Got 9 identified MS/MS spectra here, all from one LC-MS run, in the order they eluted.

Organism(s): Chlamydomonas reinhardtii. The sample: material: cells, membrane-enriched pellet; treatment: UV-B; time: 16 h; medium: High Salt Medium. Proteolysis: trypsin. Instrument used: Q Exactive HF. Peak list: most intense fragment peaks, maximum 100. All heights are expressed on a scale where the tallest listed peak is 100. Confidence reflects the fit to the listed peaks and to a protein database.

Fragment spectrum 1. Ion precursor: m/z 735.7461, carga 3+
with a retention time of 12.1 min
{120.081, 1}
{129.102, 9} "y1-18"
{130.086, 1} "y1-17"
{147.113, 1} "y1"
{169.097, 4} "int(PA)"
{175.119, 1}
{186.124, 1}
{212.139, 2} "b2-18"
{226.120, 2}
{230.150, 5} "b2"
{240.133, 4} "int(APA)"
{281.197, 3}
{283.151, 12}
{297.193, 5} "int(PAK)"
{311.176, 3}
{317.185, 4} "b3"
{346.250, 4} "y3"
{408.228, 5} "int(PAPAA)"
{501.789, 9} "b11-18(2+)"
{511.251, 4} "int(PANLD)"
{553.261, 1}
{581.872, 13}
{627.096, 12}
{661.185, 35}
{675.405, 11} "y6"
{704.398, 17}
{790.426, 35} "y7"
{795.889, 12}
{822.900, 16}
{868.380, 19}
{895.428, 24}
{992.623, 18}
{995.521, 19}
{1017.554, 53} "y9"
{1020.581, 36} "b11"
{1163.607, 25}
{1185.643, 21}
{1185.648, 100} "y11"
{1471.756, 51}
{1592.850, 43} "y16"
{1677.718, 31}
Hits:
1. TKSPAKPAPAAPANLDTEVAKK (probable)
Modifications: none | Formula: C97H165N27O31 | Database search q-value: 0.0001 | Taxon: Chlamydomonas reinhardtii | Precursor neutral mass: 2204.216 Da

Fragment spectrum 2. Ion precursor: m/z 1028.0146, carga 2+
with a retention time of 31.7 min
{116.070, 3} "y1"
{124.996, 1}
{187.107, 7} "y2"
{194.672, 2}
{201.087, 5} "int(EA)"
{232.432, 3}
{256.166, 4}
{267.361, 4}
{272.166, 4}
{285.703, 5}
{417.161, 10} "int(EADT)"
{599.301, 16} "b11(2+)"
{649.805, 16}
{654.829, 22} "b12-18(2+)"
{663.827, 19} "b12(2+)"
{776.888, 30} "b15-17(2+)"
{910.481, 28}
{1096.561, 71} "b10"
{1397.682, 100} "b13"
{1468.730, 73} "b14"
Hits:
1. LVDTRPVEADTEAATVAEAP (probable)
Modifications: none | Formula: C87H143N23O34 | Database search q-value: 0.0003 | Taxon: Chlamydomonas reinhardtii | Precursor neutral mass: 2054.015 Da

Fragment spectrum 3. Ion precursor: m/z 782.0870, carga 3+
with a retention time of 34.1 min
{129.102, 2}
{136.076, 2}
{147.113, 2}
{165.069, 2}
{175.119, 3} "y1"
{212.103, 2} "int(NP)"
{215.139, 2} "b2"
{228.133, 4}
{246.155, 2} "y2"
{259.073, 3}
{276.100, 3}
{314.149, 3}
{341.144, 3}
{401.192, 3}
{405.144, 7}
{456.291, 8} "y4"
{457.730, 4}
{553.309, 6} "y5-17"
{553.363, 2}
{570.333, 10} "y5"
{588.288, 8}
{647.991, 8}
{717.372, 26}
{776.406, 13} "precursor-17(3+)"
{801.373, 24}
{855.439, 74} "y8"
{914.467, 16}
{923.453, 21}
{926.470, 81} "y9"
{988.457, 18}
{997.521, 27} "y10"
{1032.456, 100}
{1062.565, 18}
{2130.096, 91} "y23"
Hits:
1. LTPLRVPEAGAGGGAAAGNNNPLAR (probable)
Modifications: none | Formula: C99H166N34O32 | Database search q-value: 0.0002 | Taxon: Chlamydomonas reinhardtii | Precursor neutral mass: 2343.239 Da

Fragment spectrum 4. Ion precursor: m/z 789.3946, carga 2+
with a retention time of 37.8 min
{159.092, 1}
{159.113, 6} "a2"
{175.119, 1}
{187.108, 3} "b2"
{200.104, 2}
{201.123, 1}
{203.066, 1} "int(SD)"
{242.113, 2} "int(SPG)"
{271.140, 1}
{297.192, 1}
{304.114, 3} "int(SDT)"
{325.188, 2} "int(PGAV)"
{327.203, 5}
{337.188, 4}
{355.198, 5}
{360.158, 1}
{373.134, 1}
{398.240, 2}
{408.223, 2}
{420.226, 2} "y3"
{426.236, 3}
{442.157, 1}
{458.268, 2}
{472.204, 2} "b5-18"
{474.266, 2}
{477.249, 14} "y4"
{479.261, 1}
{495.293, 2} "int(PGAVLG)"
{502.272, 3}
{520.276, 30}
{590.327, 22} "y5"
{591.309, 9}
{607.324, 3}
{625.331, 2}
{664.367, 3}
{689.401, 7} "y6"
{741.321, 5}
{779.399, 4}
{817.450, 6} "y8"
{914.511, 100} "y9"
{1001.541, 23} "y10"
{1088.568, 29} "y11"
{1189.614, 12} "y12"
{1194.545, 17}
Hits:
1. SVSDTSSPGAVLGC[Carbamidomethyl]LK (confident)
Modifications: carbamidomethylation on C14 | Formula: C65H112N18O25S | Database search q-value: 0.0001 | Taxon: Chlamydomonas reinhardtii | Precursor neutral mass: 1576.775 Da

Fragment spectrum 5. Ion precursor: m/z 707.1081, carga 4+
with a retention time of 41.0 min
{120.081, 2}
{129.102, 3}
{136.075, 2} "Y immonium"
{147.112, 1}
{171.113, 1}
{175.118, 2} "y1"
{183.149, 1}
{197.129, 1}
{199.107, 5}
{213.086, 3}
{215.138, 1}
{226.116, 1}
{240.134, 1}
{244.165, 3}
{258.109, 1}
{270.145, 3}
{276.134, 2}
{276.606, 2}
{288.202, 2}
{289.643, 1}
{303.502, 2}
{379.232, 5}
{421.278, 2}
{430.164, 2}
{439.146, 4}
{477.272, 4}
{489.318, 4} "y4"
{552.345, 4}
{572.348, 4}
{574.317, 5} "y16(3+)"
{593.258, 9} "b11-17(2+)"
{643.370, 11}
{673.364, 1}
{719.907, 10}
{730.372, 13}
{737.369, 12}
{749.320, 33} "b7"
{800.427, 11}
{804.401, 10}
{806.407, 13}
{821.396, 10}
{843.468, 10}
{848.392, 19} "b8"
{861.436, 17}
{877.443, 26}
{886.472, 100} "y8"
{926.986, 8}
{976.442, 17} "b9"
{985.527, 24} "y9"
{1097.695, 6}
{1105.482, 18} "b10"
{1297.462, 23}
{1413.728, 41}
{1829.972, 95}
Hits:
1. ADRDYAGVQEPDAPLLEVPGQDKVSR (probable)
Modifications: none | Formula: C121H193N35O43 | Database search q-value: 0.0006 | Taxon: Chlamydomonas reinhardtii | Precursor neutral mass: 2824.403 Da

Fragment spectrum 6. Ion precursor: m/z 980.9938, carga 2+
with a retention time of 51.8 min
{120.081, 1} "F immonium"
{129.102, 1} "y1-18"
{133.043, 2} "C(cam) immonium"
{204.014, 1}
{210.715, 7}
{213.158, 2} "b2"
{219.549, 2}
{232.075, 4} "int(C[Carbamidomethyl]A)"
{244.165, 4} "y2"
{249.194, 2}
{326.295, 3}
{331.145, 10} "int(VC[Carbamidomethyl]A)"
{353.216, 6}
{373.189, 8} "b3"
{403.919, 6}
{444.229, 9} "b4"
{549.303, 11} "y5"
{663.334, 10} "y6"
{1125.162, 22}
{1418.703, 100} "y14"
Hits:
1. IVC[Carbamidomethyl]AVGAAEDQALNFSAPK (probable)
Modifications: carbamidomethylation on C3 | Formula: C85H137N23O28S | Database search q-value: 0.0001 | Taxon: Chlamydomonas reinhardtii | Precursor neutral mass: 1959.973 Da

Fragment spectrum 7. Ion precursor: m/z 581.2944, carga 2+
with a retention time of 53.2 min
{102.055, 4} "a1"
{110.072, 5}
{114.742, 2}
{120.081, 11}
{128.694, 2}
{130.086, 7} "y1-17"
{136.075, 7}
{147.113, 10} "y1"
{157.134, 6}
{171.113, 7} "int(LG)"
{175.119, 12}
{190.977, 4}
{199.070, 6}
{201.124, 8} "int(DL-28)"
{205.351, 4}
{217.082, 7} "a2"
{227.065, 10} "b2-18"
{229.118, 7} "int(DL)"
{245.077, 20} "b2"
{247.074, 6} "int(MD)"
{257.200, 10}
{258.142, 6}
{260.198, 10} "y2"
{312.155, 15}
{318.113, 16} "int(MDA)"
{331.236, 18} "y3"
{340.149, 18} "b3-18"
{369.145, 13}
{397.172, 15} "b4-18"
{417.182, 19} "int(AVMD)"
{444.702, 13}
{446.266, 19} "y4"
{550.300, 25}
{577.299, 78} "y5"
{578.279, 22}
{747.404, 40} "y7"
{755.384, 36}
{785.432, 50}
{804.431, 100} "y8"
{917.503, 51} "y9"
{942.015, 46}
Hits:
1. EDLGAVMDAIK (confident)
Modifications: none | Formula: C49H84N12O18S | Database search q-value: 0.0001 | Taxon: Chlamydomonas reinhardtii | Precursor neutral mass: 1160.574 Da

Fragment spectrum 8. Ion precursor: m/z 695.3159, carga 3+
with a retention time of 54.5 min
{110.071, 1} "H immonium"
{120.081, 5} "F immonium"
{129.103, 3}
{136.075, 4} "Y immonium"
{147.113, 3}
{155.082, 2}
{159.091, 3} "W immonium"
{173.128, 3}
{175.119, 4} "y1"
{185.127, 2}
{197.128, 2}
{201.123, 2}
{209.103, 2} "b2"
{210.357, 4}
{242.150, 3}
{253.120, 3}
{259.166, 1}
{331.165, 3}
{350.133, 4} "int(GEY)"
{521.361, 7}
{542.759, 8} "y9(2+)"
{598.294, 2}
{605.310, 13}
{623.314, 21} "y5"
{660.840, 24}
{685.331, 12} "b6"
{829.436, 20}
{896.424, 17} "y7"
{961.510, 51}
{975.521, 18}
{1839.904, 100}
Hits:
1. AHSFEIEADTSSWGEYVR (probable)
Modifications: none | Formula: C92H130N24O32 | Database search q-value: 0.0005 | Taxon: Chlamydomonas reinhardtii | Precursor neutral mass: 2082.926 Da

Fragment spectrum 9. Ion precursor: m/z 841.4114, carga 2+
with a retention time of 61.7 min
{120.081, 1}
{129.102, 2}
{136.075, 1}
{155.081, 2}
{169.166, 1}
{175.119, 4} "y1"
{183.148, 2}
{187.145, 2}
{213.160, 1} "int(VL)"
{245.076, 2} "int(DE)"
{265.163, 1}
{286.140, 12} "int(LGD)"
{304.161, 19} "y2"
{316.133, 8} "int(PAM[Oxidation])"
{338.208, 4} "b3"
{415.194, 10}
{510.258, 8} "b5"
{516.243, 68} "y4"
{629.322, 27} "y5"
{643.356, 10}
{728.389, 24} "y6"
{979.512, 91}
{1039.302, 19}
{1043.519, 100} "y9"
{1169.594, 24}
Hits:
1. [Gln->pyro-Glu]-QILGDEPAM[Oxidation]VLPDER (confident)
Modifications: cyclisation to pyroglutamate on the N-terminus and oxidation on M9 | Formula: C72H116N18O26S | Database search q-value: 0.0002 | Taxon: Chlamydomonas reinhardtii | Precursor neutral mass: 1680.808 Da